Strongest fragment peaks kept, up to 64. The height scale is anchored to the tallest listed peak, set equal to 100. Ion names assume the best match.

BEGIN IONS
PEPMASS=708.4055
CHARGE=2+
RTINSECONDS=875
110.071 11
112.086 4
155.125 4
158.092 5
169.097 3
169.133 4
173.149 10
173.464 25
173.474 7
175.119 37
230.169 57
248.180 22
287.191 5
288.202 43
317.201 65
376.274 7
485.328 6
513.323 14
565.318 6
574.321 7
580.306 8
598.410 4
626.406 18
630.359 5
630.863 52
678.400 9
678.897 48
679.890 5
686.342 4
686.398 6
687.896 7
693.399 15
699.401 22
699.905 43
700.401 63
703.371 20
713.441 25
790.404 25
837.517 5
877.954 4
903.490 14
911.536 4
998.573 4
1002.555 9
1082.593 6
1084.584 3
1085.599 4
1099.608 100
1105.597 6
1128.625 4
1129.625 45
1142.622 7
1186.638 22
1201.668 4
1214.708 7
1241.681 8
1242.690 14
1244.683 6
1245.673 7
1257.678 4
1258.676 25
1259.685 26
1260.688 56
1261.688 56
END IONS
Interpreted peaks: 1099.608 [y11] | 317.201 [b1] | 230.169 [intact tag] | 175.119 [y1] | 713.441 [b5] | 790.404 [y8] | 699.401 [prec-H2O++] | 703.371 [y7] | 626.406 [b4] | 513.323 [b3] | 903.490 [y9] | 1002.555 [y10] | 1241.681 [b11] | 1142.622 [b10] | 485.328 [a3] | 158.092 [y1-NH3] | 1085.599 [b9] | 911.536 [b7] | 112.086 [R-NH3 immonium] | 686.342 [y7-NH3] | 598.410 [a4] | 998.573 [b8]
Matches:
- (+229.16)-SPVLSPTSSGVR	0.99
Formula: C58[13C]4H107N16[15N]O20; Calculated monoisotopic mass: 1414.7983 Da; Error: -1.3 ppm; Bond coverage: 10 of 11; Residues whose order the peaks leave open: P6-T7

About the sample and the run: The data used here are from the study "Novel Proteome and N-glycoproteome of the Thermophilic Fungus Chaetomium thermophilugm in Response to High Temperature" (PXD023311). The biological material was derived from Thermochaetoides thermophila. Recorded for this sample: strain: CGMCC 3.17990; material: mycelium; medium: CCM medium; time: 3 days growth; temperature: 30, 50 and 55 °C mixed in one TMT set; fraction: 4. The peptides come from proteins digested with trypsin. The spectra come from Q Exactive Plus, and fragmentation was by HCD.